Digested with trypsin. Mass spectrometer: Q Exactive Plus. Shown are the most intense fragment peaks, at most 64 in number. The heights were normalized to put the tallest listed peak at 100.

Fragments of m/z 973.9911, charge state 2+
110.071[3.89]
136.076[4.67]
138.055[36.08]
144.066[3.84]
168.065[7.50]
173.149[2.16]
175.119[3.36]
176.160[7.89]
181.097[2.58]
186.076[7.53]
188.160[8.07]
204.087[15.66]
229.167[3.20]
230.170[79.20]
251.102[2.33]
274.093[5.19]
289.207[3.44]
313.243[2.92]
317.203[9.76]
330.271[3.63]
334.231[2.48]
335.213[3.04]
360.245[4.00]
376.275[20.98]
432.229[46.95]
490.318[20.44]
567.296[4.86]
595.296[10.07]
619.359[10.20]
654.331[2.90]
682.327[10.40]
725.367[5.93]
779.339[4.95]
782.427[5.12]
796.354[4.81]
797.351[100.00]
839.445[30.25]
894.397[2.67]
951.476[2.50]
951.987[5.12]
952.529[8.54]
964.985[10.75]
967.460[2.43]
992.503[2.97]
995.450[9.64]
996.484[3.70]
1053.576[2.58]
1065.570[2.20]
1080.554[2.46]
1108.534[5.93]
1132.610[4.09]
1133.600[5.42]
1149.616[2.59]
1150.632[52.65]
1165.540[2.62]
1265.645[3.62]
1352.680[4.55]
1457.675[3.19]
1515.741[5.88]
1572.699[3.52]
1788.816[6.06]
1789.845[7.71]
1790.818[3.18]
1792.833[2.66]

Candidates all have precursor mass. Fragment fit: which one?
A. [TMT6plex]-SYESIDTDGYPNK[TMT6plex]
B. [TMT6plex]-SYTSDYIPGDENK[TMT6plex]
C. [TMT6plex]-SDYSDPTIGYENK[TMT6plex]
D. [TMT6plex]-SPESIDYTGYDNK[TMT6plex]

The answer is C. b and y ions matched: 4 for A, 5 for B, 21 for C and 4 for D.

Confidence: near certain
Fragment ions: 376.28 [y1], 490.32 [y2], 619.36 [y3], 782.43 [y4], 839.45 [y5], 952.53 [y6], 1053.58 [y7], 1150.63 [y8], 1265.65 [y9], 1352.68 [y10], 1515.74 [y11], 317.20 [b1], 432.23 [b2], 595.30 [b3], 682.33 [b4], 797.35 [b5], 894.40 [b6], 995.45 [b7], 1108.53 [b8], 1165.54 [b9], 1457.68 [b11], 1132.61 [y8-H2O], 1133.60 [y8-NH3], 779.34 [b5-H2O], 289.21 [a1], 567.30 [a3], 654.33 [a4], 967.46 [a7], 964.99 [parent-H2O^2], 251.10 [internal-YS], 136.08 [Y immonium], 230.17 [intact tag]